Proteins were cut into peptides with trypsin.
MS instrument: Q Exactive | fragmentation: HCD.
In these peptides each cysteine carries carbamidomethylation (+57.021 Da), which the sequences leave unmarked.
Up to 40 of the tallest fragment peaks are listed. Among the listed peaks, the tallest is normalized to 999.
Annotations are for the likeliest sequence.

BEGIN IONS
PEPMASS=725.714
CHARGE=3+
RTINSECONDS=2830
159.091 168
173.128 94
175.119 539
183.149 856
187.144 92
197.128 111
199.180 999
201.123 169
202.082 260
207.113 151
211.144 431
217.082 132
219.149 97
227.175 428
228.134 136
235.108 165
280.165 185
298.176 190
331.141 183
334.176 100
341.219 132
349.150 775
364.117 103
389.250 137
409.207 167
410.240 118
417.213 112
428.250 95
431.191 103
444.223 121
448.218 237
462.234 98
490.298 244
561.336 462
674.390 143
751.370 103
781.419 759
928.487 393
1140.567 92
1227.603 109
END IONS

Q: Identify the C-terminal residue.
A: Arginine (R).

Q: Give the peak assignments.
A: 173.128: int. LS-CO | 175.119: y1 | 183.149: int. PL-CO | 197.128: int. VP | 199.180: a2 | 201.123: int. LS | 202.082: int. NS | 207.113: int. SF-CO | 211.144: int. PL | 217.082: int. SE | 227.175: b2 | 228.134: int. IN | 235.108: int. SF | 280.165: int. PLS-H2O | 298.176: int. PLS | 331.141: int. NSF-H2O | 334.176: int. SFV | 341.219: b3 | 349.150: int. NSF | 364.117: int. SEM[Oxidation] | 389.250: y3 | 410.240: b4-H2O | 428.250: b4 | 448.218: int. NSFV | 462.234: int. INSF | 490.298: y4 | 561.336: y5 | 674.390: b6 | 751.370: y13(2+) | 781.419: y7 | 928.487: y8 | 1140.567: y10-CH4SO | 1227.603: y11-CH4SO

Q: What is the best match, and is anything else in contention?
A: IINSFVPLSEM[Oxidation]FGYATTLR 99%

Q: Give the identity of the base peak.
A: m/z: 199.180 | Ion: a2 | Description: the first 2 residues (II), charge 1+, minus CO

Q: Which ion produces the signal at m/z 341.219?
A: Peak at m/z 341.219, assigned b3: the first 3 residues (IIN), charge 1+.

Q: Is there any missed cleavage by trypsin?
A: Zero missed sites.

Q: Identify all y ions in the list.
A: y1, y3, y4, y5, y7, y8 and y13.